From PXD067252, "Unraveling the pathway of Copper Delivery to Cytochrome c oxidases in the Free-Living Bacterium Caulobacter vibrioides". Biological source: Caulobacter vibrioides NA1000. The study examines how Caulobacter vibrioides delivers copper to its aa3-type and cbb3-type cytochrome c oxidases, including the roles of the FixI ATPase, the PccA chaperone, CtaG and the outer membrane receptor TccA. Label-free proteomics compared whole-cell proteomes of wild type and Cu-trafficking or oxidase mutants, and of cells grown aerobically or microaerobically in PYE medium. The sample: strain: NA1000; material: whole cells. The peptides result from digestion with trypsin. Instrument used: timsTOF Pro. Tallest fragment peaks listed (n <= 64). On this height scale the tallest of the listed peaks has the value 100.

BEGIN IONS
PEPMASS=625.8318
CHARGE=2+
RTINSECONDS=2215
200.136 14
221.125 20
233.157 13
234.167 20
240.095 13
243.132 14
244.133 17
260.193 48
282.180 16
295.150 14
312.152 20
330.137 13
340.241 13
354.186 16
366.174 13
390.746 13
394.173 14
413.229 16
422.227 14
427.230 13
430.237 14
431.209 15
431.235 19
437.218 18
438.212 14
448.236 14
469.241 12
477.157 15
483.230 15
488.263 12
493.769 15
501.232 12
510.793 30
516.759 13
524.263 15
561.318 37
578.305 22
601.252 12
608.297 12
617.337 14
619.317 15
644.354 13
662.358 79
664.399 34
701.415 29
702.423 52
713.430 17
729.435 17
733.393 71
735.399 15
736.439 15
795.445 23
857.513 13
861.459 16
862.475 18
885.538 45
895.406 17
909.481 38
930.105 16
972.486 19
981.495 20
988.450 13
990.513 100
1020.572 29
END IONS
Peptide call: FLEQATLC[+57.0215]LR [very strong]
PTMs: carbamidomethylation on C8; Chemical formula: C55H91N15O16S; Mass error: +0.1 ppm; Matched intensity: 29%; Bond coverage: 6 of 9; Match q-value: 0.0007; Protein: Methionine synthase (CCNA_02221, A0A0H3CA50); Location: 119-128; Taxon: Caulobacter vibrioides; Stretches of unproven order: F1-L2, C8-R10
Assignments:
422.227,y7-H2O 2+
431.209,y3-NH3
431.235,y7 2+
448.236,y3
501.232,b4-NH3
561.318,y4
644.354,y5-H2O
662.358,y5
733.393,y6
861.459,y7
972.486,y8-H2O
990.513,y8